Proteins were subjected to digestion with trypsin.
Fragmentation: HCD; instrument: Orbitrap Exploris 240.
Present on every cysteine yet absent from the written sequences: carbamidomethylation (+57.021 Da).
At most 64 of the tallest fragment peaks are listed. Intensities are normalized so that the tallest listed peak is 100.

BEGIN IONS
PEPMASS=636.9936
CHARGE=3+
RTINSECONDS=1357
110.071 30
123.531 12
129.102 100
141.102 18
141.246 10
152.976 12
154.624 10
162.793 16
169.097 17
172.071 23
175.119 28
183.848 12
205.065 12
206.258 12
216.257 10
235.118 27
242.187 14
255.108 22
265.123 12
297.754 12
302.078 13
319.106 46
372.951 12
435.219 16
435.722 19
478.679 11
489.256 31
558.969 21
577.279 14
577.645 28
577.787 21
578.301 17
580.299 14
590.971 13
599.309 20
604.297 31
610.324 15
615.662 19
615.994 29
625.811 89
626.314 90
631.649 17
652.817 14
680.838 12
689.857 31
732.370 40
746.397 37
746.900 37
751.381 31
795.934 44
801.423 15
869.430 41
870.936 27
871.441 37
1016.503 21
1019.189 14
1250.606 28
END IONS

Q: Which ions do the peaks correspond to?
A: {"175.119": "y(1)", "489.256": "y(3)", "732.370": "y(5)", "869.430": "y(6)", "435.219": "y(6)(2+)", "1016.503": "y(7)", "577.279": "y(8)(2+)", "1250.606": "y(9)", "625.811": "y(9)(2+)", "689.857": "y(10)(2+)", "746.397": "y(11)(2+)", "795.934": "y(12)(2+)", "172.071": "b(2)", "319.106": "b(3)", "255.108": "b(3)-CH4SO", "302.078": "b(3)-NH3", "580.299": "b(10)-H2O(2+)", "615.662": "precursor-CH4SO(3+)", "110.071": "immonium H", "615.994": "precursor-CH4SO(3+) isotope", "626.314": "y(9)(2+) isotope", "746.900": "y(11)(2+) isotope"}

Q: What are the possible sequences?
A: {"NGM[+15.9949]VLKPHFHKDWQR": "99%"}